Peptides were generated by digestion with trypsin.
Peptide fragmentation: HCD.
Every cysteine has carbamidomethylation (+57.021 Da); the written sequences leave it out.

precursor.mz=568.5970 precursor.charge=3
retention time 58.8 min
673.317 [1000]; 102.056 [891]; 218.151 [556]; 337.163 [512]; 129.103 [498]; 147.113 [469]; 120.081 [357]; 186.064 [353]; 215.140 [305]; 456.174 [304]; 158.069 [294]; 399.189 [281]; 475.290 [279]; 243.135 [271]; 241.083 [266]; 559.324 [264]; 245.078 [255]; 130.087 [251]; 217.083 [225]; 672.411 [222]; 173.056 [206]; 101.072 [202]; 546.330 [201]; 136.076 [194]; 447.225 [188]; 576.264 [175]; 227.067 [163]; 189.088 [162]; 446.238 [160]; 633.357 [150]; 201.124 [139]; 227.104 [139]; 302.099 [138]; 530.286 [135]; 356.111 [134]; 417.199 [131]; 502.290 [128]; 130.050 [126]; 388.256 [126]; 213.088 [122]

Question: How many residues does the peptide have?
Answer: Residue count: 15.

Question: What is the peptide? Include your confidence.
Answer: IESSLQEDEPENDAK
Confidence: 0.99

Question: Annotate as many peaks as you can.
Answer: 147.11 y1, 218.15 y2, 447.23 y4, 576.26 y5, 673.32 y6, 337.16 y6++, 243.14 b2, 417.20 b4, 530.29 b5, 129.10 y1-H2O, 130.09 y1-NH3, 201.12 y2-NH3, 399.19 b4-H2O, 215.14 a2, 502.29 a5, 189.09 int ES-CO, 217.08 int ES, 227.07 int ED-H2O, 227.10 int EP, 245.08 int ED, 456.17 int PEND, 101.07 immonium Q, 102.06 immonium E